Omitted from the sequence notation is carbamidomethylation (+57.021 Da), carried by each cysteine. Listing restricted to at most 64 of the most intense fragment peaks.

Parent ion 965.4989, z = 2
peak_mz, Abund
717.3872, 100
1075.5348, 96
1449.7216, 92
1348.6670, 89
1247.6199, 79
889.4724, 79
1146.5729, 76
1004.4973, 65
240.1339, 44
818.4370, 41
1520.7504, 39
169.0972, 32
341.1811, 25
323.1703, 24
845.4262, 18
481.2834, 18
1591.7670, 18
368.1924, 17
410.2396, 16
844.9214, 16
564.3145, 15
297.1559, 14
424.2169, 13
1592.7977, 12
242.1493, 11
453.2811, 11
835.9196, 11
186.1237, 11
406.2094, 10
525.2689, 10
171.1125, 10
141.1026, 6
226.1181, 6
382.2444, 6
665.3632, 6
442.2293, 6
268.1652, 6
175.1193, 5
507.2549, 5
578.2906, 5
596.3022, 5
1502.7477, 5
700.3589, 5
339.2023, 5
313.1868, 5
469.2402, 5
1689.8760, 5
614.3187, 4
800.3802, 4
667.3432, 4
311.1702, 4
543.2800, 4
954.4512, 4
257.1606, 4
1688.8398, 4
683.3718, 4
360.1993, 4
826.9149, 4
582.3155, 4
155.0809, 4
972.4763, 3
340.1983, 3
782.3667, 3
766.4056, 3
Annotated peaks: 175.12 [y1+] | 717.39 [y7+] | 818.44 [y8+] | 889.47 [y9+] | 1004.50 [y10+] | 1075.53 [y11+] | 1146.57 [y12+] | 1247.62 [y13+] | 1348.67 [y14+] | 1449.72 [y15+] | 1520.75 [y16+] | 1688.84 [y18+] | 844.92 [y18++] | 171.11 [b2+] | 242.15 [b3+] | 339.20 [b4+] | 410.24 [b5+] | 683.37 [b8+] | 700.36 [y7-NH3+] | 1502.75 [y16-H2O+] | 835.92 [y18-H2O++] | 564.31 [b7-H2O+] | 665.36 [b8-H2O+] | 766.41 [b9-H2O+] | 382.24 [a5+] | 141.10 [internal AP-CO] | 169.10 [internal AP] | 226.12 [internal GAP] | 240.13 [internal APA] | 297.16 [internal GAPA] | 311.17 [internal APAA] | 341.18 [internal PAAT] | 442.23 [internal PAATT] | 543.28 [internal PAATTT] | 845.43 [y18++ isotope]
Sequences that fit: {"LGAPAATTTAADATPSGSLTR": "99%"}
Mods: none | Formula: C80H136N24O31 | Bond coverage: 14 of 20 | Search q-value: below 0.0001 | Order taken from the database: L1-G2, P15-T20

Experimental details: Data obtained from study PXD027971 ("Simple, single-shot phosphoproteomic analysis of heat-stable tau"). The study's record names Macaca mulatta and Rattus norvegicus. Experimental condition: material: dorsolateral prefrontal cortex; time: 19.5 years of age; age group: aged, low tau phosphorylation; extract: heat-stable fraction, total lysate (unenriched). The protease used was trypsin. The data come from Q Exactive.